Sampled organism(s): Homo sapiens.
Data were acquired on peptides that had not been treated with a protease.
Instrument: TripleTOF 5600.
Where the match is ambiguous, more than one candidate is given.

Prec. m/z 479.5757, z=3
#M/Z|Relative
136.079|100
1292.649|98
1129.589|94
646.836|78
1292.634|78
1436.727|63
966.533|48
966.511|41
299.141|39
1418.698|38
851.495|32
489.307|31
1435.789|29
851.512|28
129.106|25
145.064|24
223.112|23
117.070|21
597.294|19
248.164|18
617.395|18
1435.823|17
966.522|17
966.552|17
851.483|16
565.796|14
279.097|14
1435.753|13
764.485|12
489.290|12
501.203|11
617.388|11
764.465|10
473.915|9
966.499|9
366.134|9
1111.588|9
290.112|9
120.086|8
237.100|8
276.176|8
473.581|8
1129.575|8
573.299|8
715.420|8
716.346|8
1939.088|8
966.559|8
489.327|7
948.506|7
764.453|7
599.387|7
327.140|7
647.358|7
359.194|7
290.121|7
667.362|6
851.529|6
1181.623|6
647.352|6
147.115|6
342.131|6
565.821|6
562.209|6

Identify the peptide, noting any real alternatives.
1. GSYYDSFKLQTK - 99%

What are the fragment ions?
117.070: a_2
145.064: b_2
147.115: y_1
248.164: y_2
290.112: b_3-H2O
359.194: y_3-NH3
366.134: internal YDS
473.581: precursor-H2O(3+)
473.915: precursor-H2O(3+) M+1
489.307: y_4
599.387: y_5-H2O
617.395: y_5
646.836: y_10(2+)
764.465: y_6
851.495: y_7
948.506: y_8-H2O
966.522: y_8
1111.588: y_9-H2O
1129.589: y_9
1292.649: y_10